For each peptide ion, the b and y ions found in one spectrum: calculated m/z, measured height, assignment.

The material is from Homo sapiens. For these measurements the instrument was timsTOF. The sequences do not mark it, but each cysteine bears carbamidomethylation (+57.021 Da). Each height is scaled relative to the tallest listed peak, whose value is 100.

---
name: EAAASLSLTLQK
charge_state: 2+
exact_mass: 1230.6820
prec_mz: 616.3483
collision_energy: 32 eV
peaks:
  272.124: 11  # b3
  430.193: 17  # b5
  489.303: 38  # y4
  602.387: 36  # y5
  689.419: 100  # y6
  802.503: 40  # y7
  889.535: 59  # y8
  960.572: 25  # y9
  1031.609: 39  # y10
  1102.647: 10  # y11

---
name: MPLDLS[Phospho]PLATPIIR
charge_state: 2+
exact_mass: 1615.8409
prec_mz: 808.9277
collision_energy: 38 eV
peaks:
  342.185: 60  # b3
  401.287: 62  # y3
  457.212: 100  # b4
  498.340: 64  # y4
  570.296: 33  # b5
  599.388: 46  # y5
  670.425: 45  # y6
  737.294: 46  # b6
  783.509: 51  # y7
  834.347: 17  # b7
  880.561: 65  # y8
  947.431: 48  # b8
  1018.468: 32  # b9
  1047.560: 54  # y9
  1119.516: 33  # b10
  1160.644: 44  # y10
  1275.671: 22  # y11
  1388.755: 6  # y12
  1485.808: 20  # y13

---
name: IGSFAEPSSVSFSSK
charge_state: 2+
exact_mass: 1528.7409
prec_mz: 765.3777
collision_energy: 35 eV
peaks:
  321.177: 50  # y3
  476.250: 87  # b5
  555.277: 66  # y5
  605.293: 46  # b6
  828.410: 50  # y8
  925.463: 100  # y9
  1054.505: 70  # y10
  1125.542: 21  # y11
  1272.611: 39  # y12

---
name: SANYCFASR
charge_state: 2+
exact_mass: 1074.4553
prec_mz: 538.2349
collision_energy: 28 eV
peaks:
  262.151: 37  # y2
  273.119: 32  # b3
  436.183: 31  # b4
  480.257: 33  # y4
  640.287: 51  # y5
  803.350: 100  # y6
  901.351: 20  # b8
  917.393: 61  # y7
  988.431: 19  # y8

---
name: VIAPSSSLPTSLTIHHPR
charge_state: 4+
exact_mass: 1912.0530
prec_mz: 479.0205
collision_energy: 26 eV
peaks:
  284.197: 33  # b3
  480.772: 36  # y8++
  546.290: 27  # y4
  579.823: 32  # y10++
  642.346: 20  # b7
  679.881: 30  # y12++
  760.421: 100  # y6
  766.913: 34  # y14++
  873.505: 25  # y7
  960.537: 33  # y8
  1061.585: 27  # y9

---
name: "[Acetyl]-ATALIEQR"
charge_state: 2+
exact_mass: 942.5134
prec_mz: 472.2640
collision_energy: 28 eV
peaks:
  215.103: 13  # b2
  286.140: 8  # b3
  399.224: 13  # b4
  432.220: 42  # y3
  545.304: 35  # y4
  641.350: 8  # b6
  658.388: 89  # y5
  729.425: 100  # y6
  830.473: 14  # y7